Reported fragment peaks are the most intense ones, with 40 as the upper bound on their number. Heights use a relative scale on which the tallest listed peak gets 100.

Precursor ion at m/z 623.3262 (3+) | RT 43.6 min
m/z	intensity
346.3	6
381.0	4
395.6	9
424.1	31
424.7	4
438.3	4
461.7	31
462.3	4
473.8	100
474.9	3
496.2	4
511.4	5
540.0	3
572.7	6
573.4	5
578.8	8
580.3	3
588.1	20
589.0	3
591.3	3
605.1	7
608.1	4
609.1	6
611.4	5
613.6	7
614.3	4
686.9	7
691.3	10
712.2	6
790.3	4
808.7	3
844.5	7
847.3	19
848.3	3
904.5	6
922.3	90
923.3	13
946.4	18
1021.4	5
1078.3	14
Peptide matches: {"HVSPAGAAVGVPLSEDEAR(+6.02)": "confident, 99%"}
PTMs: a heavy SILAC label on R19
Chemical formula: C73[13C]6H128N24O28
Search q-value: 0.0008
From protein: Bifunctional purine biosynthesis protein ATIC (Atic, Q9CWJ9)
Protein positions: 267-285
Species: Mus musculus
Observed mass: 1866.957 Da
Order not fixed by the main ion series: H1-A8, P12-L13, S14-E15
Labelled peaks:
b11++ 473.8
y8 922.3
b10++ 424.1
y8++ 461.7
b10 847.3
b11 946.4
y10 1078.3
y8 iso1 923.3
b8 691.3
b9++ 395.6
b13++ 578.8
b18++ 844.5
b15++ 686.9
y6 712.2
y9 1021.4
y9++ 511.4
b9 790.3
y5-NH3 608.1
y4 496.2
y3 381.0
b10 iso1 848.3
b17++ 808.7

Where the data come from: The sample was prepared from Mus musculus. The sample: strain: TtT/GF; material: cultured cells; silac mix: vehicle (light) and SB431542 TGFβ receptor I inhibitor (heavy); fraction: fraction 5. The proteins underwent trypsin digestion. Mass spectrometer: LTQ Orbitrap. Expect fragment mass errors of up to 0.5 m/z.